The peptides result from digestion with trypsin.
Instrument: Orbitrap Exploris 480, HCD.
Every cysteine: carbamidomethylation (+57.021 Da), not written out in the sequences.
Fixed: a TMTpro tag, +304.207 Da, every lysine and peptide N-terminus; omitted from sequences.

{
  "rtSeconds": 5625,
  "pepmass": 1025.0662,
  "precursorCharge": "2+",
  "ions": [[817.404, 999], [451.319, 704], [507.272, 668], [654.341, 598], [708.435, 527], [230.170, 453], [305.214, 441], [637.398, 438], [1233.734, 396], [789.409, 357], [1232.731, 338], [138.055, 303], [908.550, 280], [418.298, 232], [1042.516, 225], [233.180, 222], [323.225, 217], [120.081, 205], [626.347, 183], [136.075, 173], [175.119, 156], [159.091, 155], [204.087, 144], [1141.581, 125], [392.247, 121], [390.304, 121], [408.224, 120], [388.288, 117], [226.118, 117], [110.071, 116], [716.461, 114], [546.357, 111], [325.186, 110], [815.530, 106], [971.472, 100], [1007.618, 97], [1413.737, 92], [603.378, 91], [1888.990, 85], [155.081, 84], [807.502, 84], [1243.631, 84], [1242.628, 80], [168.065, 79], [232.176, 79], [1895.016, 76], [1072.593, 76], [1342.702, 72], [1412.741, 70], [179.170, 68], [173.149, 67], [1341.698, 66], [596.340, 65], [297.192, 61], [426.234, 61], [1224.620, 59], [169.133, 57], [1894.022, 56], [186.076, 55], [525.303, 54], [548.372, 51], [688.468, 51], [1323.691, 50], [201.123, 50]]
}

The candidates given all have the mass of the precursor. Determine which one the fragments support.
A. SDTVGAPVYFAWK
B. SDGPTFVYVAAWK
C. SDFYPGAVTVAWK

C: SDFYPGAVTVAWK. Compare the matched b and y ions: 7 for A, 7 for B and 17 for C.

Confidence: high
Matched peaks: 817.404 is b4, 451.319 is y1, 507.272 is b2, 654.341 is b3, 708.435 is y3, 305.214 is intact tag, 637.398 is y2, 1233.734 is y9 13C, 789.409 is a4, 1232.731 is y9, 908.550 is y5, 1042.516 is b7, 120.081 is Imm-F, 626.347 is a3, 136.075 is Imm-Y, 159.091 is Imm-W, 1141.581 is b8, 392.247 is b1, 226.118 is int(PGA), 325.186 is int(PGAV), 971.472 is b6, 1007.618 is y6, 1413.737 is b11 13C, 155.081 is int(PG), 807.502 is y4, 1243.631 is b9 13C, 1242.628 is b9, 1342.702 is b10 13C, 1412.741 is b11, 1341.698 is b10, 426.234 is int(PGAVT), 1224.620 is b9-H2O, 525.303 is int(PGAVTV), 1323.691 is b10-H2O, 201.123 is int(VT)